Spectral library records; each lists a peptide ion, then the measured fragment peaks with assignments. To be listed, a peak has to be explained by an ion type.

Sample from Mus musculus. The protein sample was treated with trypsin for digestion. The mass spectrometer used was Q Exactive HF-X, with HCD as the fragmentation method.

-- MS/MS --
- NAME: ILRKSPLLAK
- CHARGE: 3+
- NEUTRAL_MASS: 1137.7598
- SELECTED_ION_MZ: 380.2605
84.081 481 "immonium K-NH3"
86.097 999 "immonium L/I"
129.103 731 "y1-H2O"
130.087 369 "y1-NH3"
147.113 569 "y1"
183.150 166 "internal-PL-CO"
199.181 127 "a2"
200.140 66 "y2-H2O"
201.122 297 "y2-NH3"
211.144 170 "internal-PL"
218.151 343 "y2"
227.177 81 "b2"
271.189 313 "y5^2"
299.706 205 "b5^2"
324.229 74 "internal-PLL"
331.235 208 "y3"
383.278 70 "b3"
404.775 128 "b7^2"
444.320 143 "y4"
456.806 95 "y8^2"
511.371 200 "b4"
513.346 650 "y9^2"
541.373 206 "y5"
598.407 121 "b5"
695.451 69 "b6"
808.546 109 "b7"
Estimated confidence: 0.99